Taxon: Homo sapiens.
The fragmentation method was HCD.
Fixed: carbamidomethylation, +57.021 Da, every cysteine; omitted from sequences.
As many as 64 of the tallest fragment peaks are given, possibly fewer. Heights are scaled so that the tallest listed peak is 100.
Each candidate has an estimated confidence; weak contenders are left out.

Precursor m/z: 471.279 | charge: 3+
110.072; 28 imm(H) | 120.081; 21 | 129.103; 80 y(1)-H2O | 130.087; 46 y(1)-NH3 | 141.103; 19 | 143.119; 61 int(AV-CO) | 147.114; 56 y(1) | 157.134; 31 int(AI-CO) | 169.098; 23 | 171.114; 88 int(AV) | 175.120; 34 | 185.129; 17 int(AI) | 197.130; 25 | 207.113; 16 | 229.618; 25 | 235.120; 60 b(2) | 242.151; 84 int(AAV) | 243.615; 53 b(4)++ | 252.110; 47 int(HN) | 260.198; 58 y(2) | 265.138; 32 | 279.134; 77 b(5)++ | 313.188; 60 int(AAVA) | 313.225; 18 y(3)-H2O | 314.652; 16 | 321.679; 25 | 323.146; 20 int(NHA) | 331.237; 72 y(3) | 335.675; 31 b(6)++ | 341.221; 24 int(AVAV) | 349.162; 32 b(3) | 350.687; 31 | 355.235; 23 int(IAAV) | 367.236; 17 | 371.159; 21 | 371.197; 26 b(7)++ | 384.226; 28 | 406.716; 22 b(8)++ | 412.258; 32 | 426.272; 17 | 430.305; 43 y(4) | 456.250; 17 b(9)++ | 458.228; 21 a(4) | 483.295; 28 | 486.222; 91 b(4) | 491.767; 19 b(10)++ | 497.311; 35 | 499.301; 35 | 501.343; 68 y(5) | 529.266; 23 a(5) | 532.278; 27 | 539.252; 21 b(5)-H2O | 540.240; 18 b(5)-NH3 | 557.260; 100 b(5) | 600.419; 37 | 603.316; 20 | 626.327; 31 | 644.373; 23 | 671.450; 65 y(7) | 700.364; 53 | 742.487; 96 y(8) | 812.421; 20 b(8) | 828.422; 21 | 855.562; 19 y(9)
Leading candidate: PHNHAIAAVAVALK - 99%
PTMs: none; Elemental formula: C64H106N20O16; Calculated mass: 1410.8096 Da; Share of listed intensity explained: 72%; Species: Homo sapiens; Order not shown by the fragments: P1-H2